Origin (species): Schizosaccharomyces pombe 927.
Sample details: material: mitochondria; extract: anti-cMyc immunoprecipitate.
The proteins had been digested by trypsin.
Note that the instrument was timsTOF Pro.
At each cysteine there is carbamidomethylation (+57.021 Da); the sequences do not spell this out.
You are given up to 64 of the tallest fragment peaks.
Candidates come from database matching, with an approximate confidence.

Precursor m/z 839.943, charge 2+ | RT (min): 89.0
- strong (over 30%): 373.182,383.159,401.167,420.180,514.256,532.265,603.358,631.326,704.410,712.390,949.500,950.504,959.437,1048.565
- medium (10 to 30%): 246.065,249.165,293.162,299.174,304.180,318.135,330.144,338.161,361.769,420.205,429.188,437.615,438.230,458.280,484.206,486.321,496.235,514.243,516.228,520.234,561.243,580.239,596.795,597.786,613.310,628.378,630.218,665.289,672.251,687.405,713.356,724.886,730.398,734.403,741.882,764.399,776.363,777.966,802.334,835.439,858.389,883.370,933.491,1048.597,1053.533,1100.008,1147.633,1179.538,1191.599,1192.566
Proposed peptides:
#1 SETTIVVNMTPLFAR (99%)
Modified residues: none | Molecular formula: C74H123N19O23S | Calculated monoisotopic mass: 1677.8760 Da | Intensity explained: 42% | Backbone bonds with an ion: 7 of 14 | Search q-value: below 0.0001 | Source protein: Uncharacterized J domain-containing protein C63.03 (SPCC63.03, Q9Y7T0) | Location: 119-133 | Observed mass: 1677.871 Da
Labelled peaks: {"603.358": "y5+", "704.410": "y6+", "835.439": "y7+", "949.500": "y8+", "1048.565": "y9+", "1147.633": "y10+", "318.135": "b3+", "532.265": "b5+", "631.326": "b6+", "730.398": "b7+", "401.167": "b4-H2O+", "514.256": "b5-H2O+", "613.310": "b6-H2O+", "712.390": "b7-H2O+", "950.504": "y8+ iso1"}